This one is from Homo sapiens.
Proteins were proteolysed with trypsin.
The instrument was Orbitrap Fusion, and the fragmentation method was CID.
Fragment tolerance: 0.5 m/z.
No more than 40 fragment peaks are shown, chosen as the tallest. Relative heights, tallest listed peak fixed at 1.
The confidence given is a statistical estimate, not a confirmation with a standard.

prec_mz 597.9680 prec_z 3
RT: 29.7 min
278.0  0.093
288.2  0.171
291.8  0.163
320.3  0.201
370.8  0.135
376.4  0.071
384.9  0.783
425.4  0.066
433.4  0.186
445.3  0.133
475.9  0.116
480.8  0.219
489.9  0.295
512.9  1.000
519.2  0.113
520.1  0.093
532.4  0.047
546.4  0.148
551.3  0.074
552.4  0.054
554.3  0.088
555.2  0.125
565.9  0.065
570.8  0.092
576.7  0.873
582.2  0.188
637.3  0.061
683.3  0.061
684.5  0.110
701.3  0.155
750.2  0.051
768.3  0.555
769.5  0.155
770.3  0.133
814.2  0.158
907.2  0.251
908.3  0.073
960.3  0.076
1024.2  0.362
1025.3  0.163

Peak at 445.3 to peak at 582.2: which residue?
The match is histidine (H): gap 136.9, residue mass 137.1.

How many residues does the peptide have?
Length: 13 residues.

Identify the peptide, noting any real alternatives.
[TMT6plex]-SQHGEPLLM[Oxidation]EYSR - 0.99

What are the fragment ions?
y5 at 701.3; y6 at 814.2; y8 at 1024.2; y8^2 at 512.9; b2 at 445.3; b3 at 582.2; b3^2 at 291.8; b4^2 at 320.3; b5 at 768.3; b5^2 at 384.9; b6^2 at 433.4; b7^2 at 489.9; b8^2 at 546.4; b10^2 at 684.5; y5-H2O at 683.3; b5-H2O at 750.2; b7-H2O at 960.3; b7-H2O^2 at 480.8; y4 or a3 at 554.3; b5 isotope at 769.5; y8 isotope at 1025.3

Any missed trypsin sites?
Missed sites: 0.

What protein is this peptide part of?
Galactose-1-phosphate uridylyltransferase (GALT, P07902), residues 211 to 223.

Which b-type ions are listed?
b2, b3, b4, b5, b6, b7, b8 and b10.